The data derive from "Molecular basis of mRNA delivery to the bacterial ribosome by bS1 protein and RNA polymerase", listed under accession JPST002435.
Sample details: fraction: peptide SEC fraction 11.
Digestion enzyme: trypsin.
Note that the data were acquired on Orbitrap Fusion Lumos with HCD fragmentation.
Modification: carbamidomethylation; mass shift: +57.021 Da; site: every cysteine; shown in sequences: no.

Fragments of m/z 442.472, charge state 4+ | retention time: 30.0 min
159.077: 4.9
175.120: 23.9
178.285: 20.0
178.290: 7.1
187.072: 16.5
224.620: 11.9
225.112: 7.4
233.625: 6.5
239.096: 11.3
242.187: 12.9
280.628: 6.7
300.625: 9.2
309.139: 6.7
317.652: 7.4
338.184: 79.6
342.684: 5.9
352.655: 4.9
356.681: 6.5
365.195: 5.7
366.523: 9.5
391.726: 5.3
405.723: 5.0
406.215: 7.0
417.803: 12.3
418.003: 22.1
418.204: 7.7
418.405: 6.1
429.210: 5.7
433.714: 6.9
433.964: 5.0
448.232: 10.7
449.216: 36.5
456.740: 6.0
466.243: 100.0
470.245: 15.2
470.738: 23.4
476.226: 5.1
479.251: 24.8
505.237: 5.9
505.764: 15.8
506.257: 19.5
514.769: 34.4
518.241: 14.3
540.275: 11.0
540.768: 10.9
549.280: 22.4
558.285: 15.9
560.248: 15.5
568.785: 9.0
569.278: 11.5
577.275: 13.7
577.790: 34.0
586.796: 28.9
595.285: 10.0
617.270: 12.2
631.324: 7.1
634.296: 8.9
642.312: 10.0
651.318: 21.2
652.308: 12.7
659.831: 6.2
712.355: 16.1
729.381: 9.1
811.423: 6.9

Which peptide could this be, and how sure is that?
QNLHVHVEASGEQYR - very high

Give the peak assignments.
  159.077 internal AS
  175.120 y1
  187.072 internal GE
  225.112 y3-17^2
  233.625 y3^2
  317.652 y5-18^2
  338.184 y2
  356.681 b6-17^2
  365.195 b6^2
  405.723 b7-18^2
  406.215 b7-17^2
  448.232 y3-18
  449.216 y3-17
  466.243 y3
  470.245 b8-18^2
  470.738 b8-17^2
  476.226 b4-17
  479.251 b8^2
  505.764 b9-18^2
  506.257 b9-17^2
  514.769 b9^2
  549.280 b10-18^2
  558.285 b10^2
  577.275 y4-18
  577.790 b11-18^2
  586.796 b11^2
  595.285 y4
  634.296 y5-18
  642.312 b12-18^2
  651.318 b12^2
  652.308 y5
  712.355 b6-17
  729.381 b6
  811.423 b7-17

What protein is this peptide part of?
ATP-dependent 6-phosphofructokinase isozyme 2 (pfkB, P06999), residues 91 to 105.

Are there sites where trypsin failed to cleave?
Missed cleavages: none.

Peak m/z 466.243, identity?
The signal at m/z 466.243 corresponds to y3, namely the last 3 residues (QYR), charge 1+.